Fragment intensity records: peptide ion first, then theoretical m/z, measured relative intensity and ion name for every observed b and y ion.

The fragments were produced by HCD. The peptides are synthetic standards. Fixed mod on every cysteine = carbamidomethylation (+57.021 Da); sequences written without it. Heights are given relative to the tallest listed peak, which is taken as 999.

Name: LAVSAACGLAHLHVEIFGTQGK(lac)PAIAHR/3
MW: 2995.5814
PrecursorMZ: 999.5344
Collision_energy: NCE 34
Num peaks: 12
175.119 999 y1
185.128 823 b2
284.197 262 b3
312.178 206 y2
371.229 248 b4
442.266 328 b5
513.303 165 b6
677.865 250 y12++
734.407 580 y13++
973.534 841 y17++
1343.213 236 b26++
1354.723 429 y12

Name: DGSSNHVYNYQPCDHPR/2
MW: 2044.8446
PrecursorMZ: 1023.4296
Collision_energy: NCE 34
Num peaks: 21
175.119 212 y1
260.088 42 b3
272.172 367 y2
409.231 999 y3
461.163 36 b5
598.222 779 b6
697.290 370 b7
781.341 766 y6
793.352 82 y12++
860.353 162 b8
909.400 181 y7
965.916 55 y16++
974.396 114 b9
1072.463 281 y8
1137.460 56 b10
1186.506 351 y9
1265.518 90 b11
1349.569 938 y10
1448.638 335 y11
1585.696 63 y12
1637.629 60 b14

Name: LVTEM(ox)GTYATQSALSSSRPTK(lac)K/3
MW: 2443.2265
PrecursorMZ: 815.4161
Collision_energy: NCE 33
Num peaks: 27
147.113 134 y1
213.160 883 b2
314.207 286 b3
347.229 211 y2
443.250 138 b4
538.309 193 y9++
545.329 320 y4
617.344 284 y11++
681.373 192 y12++
731.897 392 y13++
748.355 125 b7
767.415 664 y14++
788.462 122 y6
848.947 575 y15++
875.495 421 y7
899.471 148 y16++
927.981 705 y17++
962.527 999 y8
1001.499 441 y18++
1066.020 215 y19++
1075.611 590 y9
1116.544 418 y20++
1146.648 513 y10
1233.680 691 y11
1361.738 333 y12
1462.786 410 y13
1533.823 227 y14

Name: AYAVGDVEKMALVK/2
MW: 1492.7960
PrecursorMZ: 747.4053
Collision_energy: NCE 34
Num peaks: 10
147.113 205 y1
235.108 17 b2
246.181 87 y2
306.145 21 b3
405.213 306 b4
459.278 13 y8++
462.235 35 b5
545.302 16 y10++
676.330 71 b7
818.480 999 y7

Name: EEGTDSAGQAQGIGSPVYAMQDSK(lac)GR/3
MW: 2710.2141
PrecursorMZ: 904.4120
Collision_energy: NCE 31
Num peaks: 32
175.119 19 y1
232.140 39 y2
259.092 8 b2
316.114 4 b3
381.691 2 y6++
432.257 14 y3
519.289 999 y4
532.189 1 b5
564.261 15 y9++
613.795 1 y10++
634.315 141 y5
662.322 38 y11++
690.258 8 b7
705.838 4 y12++
762.374 68 y6
819.401 4 y15++
875.338 15 b9
893.415 65 y7
918.949 3 y17++
946.375 7 b10
964.452 82 y8
1011.489 2 y19++
1074.433 9 b11
1127.515 66 y9
1131.455 16 b12
1148.037 4 y22++
1226.583 16 y10
1244.539 6 b13
1323.636 37 y11
1388.592 5 b15
1410.668 7 y12
1467.690 15 y13

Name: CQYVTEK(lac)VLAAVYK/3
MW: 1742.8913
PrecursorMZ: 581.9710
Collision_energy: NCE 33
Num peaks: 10
147.113 222 y1
310.176 605 y2
409.245 194 y3
480.282 267 y4
482.297 46 y8++
551.319 598 y5
664.403 999 y6
763.471 624 y7
963.587 155 y8
1092.630 31 y9

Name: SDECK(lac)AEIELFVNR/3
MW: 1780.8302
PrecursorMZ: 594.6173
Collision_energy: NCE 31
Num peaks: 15
175.119 999 y1
203.066 167 b2
268.153 201 y4++
289.162 216 y2
324.695 65 y5++
332.109 90 b3
388.230 560 y3
446.671 9 b7++
535.299 814 y4
648.383 635 y5
697.811 12 b11++
777.425 651 y6
847.906 41 y13++
890.509 219 y7
1019.552 59 y8

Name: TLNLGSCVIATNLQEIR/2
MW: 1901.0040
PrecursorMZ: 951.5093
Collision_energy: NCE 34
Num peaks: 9
175.119 999 y1
215.139 166 b2
288.203 154 y2
329.182 888 b3
442.266 252 b4
545.304 341 y4
702.369 175 y12++
772.431 203 y6
1244.630 179 b12

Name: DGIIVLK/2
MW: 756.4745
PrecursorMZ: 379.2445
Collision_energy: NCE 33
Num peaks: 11
147.113 682 y1
173.056 144 b2
236.678 14 y4++
260.197 999 y2
286.140 198 b3
293.220 10 y5++
359.265 416 y3
399.224 31 b4
472.349 561 y4
585.433 56 y5
642.455 53 y6

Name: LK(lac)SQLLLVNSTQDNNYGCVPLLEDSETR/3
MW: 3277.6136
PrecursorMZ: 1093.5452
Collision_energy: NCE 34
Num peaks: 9
175.119 520 y1
201.123 162 b3++
314.207 163 b2
492.241 154 y4
736.311 156 y6
849.395 129 y7
883.904 453 y15++
1059.532 999 y9
1502.234 289 b26++

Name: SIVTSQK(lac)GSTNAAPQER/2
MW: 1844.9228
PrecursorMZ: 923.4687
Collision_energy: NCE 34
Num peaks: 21
175.119 170 y1
201.123 493 b2
300.192 133 b3
304.162 32 y2
401.239 123 b4
432.220 30 y3
488.271 20 b5
529.273 938 y4
600.310 254 y5
616.330 54 b6
671.347 184 y6
785.390 177 y7
816.446 74 b7
886.438 142 y8
973.470 196 y9
1030.491 999 y10
1230.607 522 y11
1358.666 174 y12
1445.698 279 y13
1546.746 197 y14
1645.814 41 y15

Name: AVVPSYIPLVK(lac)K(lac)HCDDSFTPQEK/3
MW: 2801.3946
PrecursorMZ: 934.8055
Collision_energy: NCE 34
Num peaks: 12
147.113 123 y1
171.113 852 b2
270.181 144 b3
276.155 93 y2
404.214 34 y3
501.267 999 y4
602.314 160 y5
749.383 36 y6
836.415 180 y7
951.442 63 y8
1066.469 69 y9
1267.118 86 y20++

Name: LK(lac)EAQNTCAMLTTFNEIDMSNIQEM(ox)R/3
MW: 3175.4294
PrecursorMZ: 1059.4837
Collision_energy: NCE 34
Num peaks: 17
175.119 821 y1
314.207 926 b2
322.154 171 y2
429.222 286 b7++
443.250 611 b3
451.197 282 y3
514.287 408 b4
579.255 391 y4
756.389 221 b6
806.383 292 y6
857.436 360 b7
893.415 461 y7
1017.467 713 b8
1024.455 434 y8
1139.482 999 y9
1252.566 706 y10
1495.652 191 y12